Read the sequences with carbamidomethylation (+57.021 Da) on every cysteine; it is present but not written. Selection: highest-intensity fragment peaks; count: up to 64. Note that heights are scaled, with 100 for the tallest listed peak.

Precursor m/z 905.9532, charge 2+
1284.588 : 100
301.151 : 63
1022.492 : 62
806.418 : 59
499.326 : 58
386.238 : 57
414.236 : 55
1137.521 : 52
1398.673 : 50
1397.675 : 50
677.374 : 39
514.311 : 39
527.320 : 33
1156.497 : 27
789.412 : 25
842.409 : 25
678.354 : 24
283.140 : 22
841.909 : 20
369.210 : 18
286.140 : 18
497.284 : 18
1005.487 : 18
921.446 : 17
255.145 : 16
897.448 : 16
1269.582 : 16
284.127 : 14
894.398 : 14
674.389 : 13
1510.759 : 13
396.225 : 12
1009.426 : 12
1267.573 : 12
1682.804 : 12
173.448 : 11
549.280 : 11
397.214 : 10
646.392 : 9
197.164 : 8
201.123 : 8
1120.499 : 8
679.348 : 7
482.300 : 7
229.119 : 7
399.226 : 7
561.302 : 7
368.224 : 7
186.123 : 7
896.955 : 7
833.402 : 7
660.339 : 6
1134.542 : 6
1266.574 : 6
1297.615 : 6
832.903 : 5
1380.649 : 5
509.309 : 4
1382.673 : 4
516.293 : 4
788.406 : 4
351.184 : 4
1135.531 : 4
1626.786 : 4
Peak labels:
| m/z | ion |
|---|---|
| 514.311 | y4 |
| 677.374 | y5 |
| 806.418 | y6 |
| 921.446 | y7 |
| 1022.492 | y8 |
| 1137.521 | y9 |
| 1284.588 | y10 |
| 1397.675 | y11 |
| 1510.759 | y12 |
| 1682.804 | y14 |
| 841.909 | y14^2 |
| 186.123 | b2 |
| 301.151 | b3 |
| 414.236 | b4 |
| 527.320 | b5 |
| 674.389 | b6 |
| 789.412 | b7 |
| 1005.487 | b9 |
| 1134.542 | b10 |
| 832.903 | b14^2 |
| 497.284 | y4-17 |
| 788.406 | y6-18 |
| 1120.499 | y9-17 |
| 1266.574 | y10-18 |
| 1267.573 | y10-17 |
| 1380.649 | y11-17 |
| 283.140 | b3-18 |
| 284.127 | b3-17 |
| 396.225 | b4-18 |
| 509.309 | b5-18 |
| 386.238 | a4 |
| 499.326 | a5 |
| 646.392 | a6 |
| 896.955 | precursor-18^2 |
| 897.448 | precursor-17^2 |
| 201.123 | internal DI-28 |
| 229.119 | internal DI |
| 286.140 | internal GDI |
| 399.226 | internal GDII |
| 833.402 | b14^2 M+1 |
| 842.409 | y14^2 M+1 |
| 1398.673 | y11 M+1 |
Proposed sequence: KGDIIFDTDEYPNRK
ID confidence: 99%
Intensity explained: 82%
Backbone bonds with an ion: 12 of 14
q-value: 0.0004
Taxon: Fusobacterium nucleatum
Precursor neutral mass: 1809.892 Da

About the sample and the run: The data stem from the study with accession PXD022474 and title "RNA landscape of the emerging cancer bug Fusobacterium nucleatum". Organism of origin: Fusobacterium nucleatum subsp. nucleatum ATCC 23726. Experimental condition: strain: ATCC 23726. enzyme=trypsin. The measurements used Orbitrap Fusion as the mass spectrometer and HCD for fragmentation.